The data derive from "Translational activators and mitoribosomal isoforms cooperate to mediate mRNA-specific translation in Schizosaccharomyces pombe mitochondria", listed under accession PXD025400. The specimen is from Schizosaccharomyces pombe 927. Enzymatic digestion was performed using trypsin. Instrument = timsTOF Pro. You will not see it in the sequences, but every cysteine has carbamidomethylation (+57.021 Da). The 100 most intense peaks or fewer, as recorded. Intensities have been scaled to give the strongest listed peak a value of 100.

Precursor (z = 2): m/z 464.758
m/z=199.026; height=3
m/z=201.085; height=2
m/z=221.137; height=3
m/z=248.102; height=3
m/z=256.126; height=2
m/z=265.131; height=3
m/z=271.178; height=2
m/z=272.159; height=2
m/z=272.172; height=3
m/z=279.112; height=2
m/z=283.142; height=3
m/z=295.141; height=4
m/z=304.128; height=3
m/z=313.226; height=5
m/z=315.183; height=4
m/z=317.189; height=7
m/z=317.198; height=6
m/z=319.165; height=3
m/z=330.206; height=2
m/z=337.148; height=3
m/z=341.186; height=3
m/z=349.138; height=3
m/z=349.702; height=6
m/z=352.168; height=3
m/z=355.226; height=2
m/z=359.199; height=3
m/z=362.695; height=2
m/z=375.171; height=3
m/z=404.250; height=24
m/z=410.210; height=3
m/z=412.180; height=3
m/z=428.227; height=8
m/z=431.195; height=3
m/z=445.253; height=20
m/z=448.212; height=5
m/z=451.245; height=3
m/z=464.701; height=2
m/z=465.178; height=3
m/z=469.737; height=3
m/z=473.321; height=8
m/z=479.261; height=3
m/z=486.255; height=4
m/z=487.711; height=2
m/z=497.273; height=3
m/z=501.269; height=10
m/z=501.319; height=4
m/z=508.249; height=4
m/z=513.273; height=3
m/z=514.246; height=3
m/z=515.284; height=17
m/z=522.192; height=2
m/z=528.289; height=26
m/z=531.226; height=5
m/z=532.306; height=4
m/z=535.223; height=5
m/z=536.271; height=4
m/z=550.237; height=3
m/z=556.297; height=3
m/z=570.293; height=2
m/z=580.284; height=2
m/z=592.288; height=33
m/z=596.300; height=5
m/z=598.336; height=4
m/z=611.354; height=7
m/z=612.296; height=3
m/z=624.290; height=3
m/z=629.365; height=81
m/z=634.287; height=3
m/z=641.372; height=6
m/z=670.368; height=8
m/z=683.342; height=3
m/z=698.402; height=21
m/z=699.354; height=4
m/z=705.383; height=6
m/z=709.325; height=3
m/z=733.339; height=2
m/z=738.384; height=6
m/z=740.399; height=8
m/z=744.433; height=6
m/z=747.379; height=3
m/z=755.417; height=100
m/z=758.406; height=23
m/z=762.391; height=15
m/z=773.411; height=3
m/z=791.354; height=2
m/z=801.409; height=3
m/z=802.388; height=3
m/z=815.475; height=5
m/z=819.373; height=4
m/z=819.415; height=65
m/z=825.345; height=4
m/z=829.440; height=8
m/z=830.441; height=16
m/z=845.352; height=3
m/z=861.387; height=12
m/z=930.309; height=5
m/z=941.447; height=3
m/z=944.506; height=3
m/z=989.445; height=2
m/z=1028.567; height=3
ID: VAEPQGLSK, confident
Monoisotopic mass: 927.5025 Da | Explained intensity: 24% | Neutral mass: 927.501 Da | Order taken from the database: G6-K9
Annotation:
404.25	y4
532.31	y5
629.37	y6
315.18	y6++
758.41	y7
829.44	y8
330.21	y3-NH3
515.28	y5-NH3
611.35	y6-H2O
740.40	y7-H2O
508.25	b5-NH3
272.16	a3
283.14	PQG internal
412.18	EPQG internal